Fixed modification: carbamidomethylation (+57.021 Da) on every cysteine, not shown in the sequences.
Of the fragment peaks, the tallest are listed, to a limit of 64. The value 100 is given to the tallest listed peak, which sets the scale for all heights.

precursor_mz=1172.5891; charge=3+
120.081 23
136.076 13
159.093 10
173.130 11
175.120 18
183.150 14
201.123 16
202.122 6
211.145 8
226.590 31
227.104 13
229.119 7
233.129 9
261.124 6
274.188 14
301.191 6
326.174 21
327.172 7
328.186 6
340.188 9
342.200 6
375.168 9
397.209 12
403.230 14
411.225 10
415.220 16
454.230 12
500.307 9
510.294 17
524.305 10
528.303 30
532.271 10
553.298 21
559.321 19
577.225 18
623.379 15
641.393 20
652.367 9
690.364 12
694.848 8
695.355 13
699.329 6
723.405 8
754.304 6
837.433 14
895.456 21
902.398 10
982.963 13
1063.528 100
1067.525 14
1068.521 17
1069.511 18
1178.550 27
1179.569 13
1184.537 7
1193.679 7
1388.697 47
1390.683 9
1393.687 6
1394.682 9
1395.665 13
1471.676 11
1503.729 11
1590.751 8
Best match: SLVDLLPEINVVAGDP(+15.99)YNSDPIDPEFMGVEVR, probability 0.55; alternatively SLVDLLP(+15.99)EINVVAGDPYNSDPIDPEFMGVEVR, probability 0.40
Localization is not certain.
Matched peaks for the leading candidate:
- 120.081: immonium F
- 136.076: immonium Y
- 173.130: a2+
- 175.120: y1+
- 183.150: internal LP-CO
- 201.123: b2+
- 202.122: y3++
- 211.145: internal LP
- 227.104: internal PE
- 229.119: internal DL
- 274.188: y2+
- 326.174: internal DPI
- 328.186: internal LVD
- 340.188: internal LPE
- 397.209: b4-H2O+
- 403.230: y3+
- 415.220: b4+
- 454.230: internal PEIN
- 500.307: a5+
- 510.294: b5-H2O+
- 528.303: b5+
- 532.271: y9++
- 553.298: internal PEINV
- 559.321: y5+
- 623.379: b6-H2O+
- 641.393: b6+
- 652.367: internal PEINVV
- 690.364: y6+
- 694.848: y12++
- 695.355: y12++ M+1
- 837.433: y7+
- 1063.528: y9+
- 1178.550: y10+
- 1193.679: b11+
- 1388.697: y12+
- 1503.729: y13+
- 1590.751: y14+

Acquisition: The material is from Arabidopsis thaliana. Experimental condition: strain: Col-0; genotype: wild type; treatment: 15N metabolic labelling. Cleavage enzyme: trypsin. Run on Orbitrap Exploris 240, fragmented with HCD.